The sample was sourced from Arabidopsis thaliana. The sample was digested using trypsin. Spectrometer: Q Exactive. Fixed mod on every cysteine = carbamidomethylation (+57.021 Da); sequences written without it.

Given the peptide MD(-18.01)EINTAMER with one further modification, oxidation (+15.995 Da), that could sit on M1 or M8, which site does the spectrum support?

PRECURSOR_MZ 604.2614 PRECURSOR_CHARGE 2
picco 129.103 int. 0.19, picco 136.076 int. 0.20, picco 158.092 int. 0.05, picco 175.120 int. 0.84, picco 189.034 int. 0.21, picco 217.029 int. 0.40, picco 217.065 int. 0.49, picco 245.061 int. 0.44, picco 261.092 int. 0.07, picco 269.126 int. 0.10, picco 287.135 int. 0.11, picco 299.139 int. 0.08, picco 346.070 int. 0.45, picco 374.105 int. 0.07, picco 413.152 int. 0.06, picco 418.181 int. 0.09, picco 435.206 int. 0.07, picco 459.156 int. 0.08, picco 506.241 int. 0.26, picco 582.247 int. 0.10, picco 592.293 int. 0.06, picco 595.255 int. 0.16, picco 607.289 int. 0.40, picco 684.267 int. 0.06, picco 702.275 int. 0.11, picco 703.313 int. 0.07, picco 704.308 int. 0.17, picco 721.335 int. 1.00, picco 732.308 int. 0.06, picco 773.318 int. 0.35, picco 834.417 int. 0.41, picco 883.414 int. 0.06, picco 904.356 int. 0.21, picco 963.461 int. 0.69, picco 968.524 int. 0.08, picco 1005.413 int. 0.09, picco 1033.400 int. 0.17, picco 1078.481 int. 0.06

ion(s): b2 at 245.061, y6 at 721.335 and y8 at 963.461 | fits: M1 | does not fit: M8. The residue carrying it is M1: M(+15.99)D(-18.01)EINTAMER.

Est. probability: 90%
Fragment assignments: 158.092 = y1-NH3 | 175.120 = y1 | 217.065 = a2 | 245.061 = b2 | 261.092 = int ME | 287.135 = y2-NH3 | 374.105 = b3 | 418.181 = y3-NH3 | 435.206 = y3 | 506.241 = y4 | 595.255 = parent-H2O²⁺ | 607.289 = y5 | 684.267 = b6-H2O | 702.275 = b6 | 704.308 = y6-NH3 | 721.335 = y6 | 773.318 = b7 | 834.417 = y7 | 904.356 = b8 | 963.461 = y8 | 1005.413 = a9 | 1033.400 = b9